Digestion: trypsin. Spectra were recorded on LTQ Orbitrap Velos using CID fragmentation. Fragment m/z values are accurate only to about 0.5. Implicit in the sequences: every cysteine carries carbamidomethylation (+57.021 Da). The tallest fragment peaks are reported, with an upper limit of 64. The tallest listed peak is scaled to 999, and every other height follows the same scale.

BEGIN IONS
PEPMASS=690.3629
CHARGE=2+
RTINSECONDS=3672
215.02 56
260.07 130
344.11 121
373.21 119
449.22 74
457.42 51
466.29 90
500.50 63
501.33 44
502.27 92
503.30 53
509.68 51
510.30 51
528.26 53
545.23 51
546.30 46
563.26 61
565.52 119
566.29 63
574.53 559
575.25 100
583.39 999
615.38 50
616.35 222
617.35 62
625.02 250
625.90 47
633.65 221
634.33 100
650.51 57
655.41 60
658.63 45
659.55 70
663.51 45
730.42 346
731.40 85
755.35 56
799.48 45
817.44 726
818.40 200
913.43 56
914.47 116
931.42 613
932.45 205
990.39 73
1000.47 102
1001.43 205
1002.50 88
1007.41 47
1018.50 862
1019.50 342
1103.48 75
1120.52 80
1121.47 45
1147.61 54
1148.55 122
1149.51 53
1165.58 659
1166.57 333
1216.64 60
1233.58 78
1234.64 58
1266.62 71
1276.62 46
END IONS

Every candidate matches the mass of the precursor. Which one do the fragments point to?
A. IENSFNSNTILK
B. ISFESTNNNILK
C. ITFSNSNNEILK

Chosen: C (ITFSNSNNEILK). b and y ions that find a matching peak: 7 for A, 7 for B and 21 for C.

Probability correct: 99%
Assigned peaks:
215.02	b2
260.07	y2
344.11	b3-H2O
373.21	y3
449.22	b4
466.29	y8++
502.27	y4
509.68	y9++
545.23	b5-H2O
563.26	b5
583.39	y10++
616.35	y5
617.35	y5 M+1
625.02	y11-H2O++
730.42	y6
731.40	y6 M+1
799.48	y7-H2O
817.44	y7
818.40	y7 M+1
913.43	y8-H2O
914.47	y8-NH3
931.42	y8
932.45	y8 M+1
990.39	b9-NH3
1000.47	y9-H2O
1001.43	y9-NH3
1002.50	y9-NH3 M+1
1007.41	b9
1018.50	y9
1019.50	y9 M+1
1103.48	b10-NH3
1120.52	b10
1121.47	b10 M+1
1147.61	y10-H2O
1148.55	y10-NH3
1149.51	y10-NH3 M+1
1165.58	y10
1166.57	y10 M+1
1216.64	b11-NH3
1233.58	b11
1234.64	b11 M+1
1266.62	y11